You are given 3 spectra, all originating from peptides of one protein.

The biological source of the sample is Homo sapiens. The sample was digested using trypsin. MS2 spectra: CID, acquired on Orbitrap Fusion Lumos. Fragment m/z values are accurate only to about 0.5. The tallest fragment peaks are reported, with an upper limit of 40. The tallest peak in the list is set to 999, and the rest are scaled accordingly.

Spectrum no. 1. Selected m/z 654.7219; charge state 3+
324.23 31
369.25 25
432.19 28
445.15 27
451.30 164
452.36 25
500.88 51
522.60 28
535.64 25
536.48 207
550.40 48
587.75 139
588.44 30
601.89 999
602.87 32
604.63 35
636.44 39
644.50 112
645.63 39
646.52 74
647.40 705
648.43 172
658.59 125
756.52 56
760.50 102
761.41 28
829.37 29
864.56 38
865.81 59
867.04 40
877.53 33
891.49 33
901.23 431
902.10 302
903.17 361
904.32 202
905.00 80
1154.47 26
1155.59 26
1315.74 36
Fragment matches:
mz,ion
451.30,y1 +K[TMTpro]
550.40,y2 +V
647.40,y3 +P
324.23,y3 2+
760.50,y4 +L
891.49,y5 +M
369.25,b1 2+ +[TMTpro]-K[TMTpro]
500.88,b4 2+ +GGC[Methylthio]
536.48,b5 2+ +A
601.89,b6 2+ +M
1315.74,b7 +L
658.59,b7 2+
756.52,b9 2+ +PV
452.36,y1 M+1
648.43,y3 M+1
761.41,y4 M+1
Match: [TMTpro]-K[TMTpro]GGC[Methylthio]AMLPVK[TMTpro] - 99%

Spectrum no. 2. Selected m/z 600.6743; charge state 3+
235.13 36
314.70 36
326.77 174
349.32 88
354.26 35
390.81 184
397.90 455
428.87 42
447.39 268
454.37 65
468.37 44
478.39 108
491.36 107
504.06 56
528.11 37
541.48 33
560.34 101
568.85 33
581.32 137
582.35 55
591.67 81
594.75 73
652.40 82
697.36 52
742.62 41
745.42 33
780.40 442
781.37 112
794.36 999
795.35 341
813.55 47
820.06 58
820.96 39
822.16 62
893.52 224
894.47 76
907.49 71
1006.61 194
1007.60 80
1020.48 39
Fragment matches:
mz,ion
560.34,y5
697.36,y6 +H
349.32,y6 2+
794.36,y7 +P
397.90,y7 2+
907.49,y8 +L
454.37,y8 2+
1020.48,y9 +L
468.37,b1 +[TMTpro]-Y
581.32,b2 +I
652.40,b3 +A
326.77,b3 2+
780.40,b4 +Q
390.81,b4 2+
893.52,b5 +L
447.39,b5 2+
1006.61,b6 +L
742.62,b10 2+
813.55,b12 2+ +AA
594.75,precursor-H2O 3+
582.35,b2 M+1
781.37,b4 M+1
795.35,y7 M+1
894.47,b5 M+1
1007.60,b6 M+1
Match: [TMTpro]-YIAQLLPHNEAAR - 99%

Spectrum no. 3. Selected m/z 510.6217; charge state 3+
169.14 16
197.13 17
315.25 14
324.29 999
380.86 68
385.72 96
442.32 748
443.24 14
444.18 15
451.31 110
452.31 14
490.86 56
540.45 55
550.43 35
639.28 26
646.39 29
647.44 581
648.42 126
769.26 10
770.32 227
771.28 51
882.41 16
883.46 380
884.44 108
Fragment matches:
mz,ion
451.31,y1 +K[TMTpro]
550.43,y2 +V
647.44,y3 +P
324.29,y3 2+
380.86,y4 2+ +L
639.28,b4
770.32,b5 +M
385.72,b5 2+
883.46,b6 +L
442.32,b6 2+
490.86,b7 2+ +P
540.45,b8 2+ +V
452.31,y1 M+1
648.42,y3 M+1
771.28,b5 M+1
884.44,b6 M+1
Match: [TMTpro]-GGC[Methylthio]AMLPVK[TMTpro] - 99%

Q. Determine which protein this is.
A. ALK tyrosine kinase receptor (ALK, Q9UM73).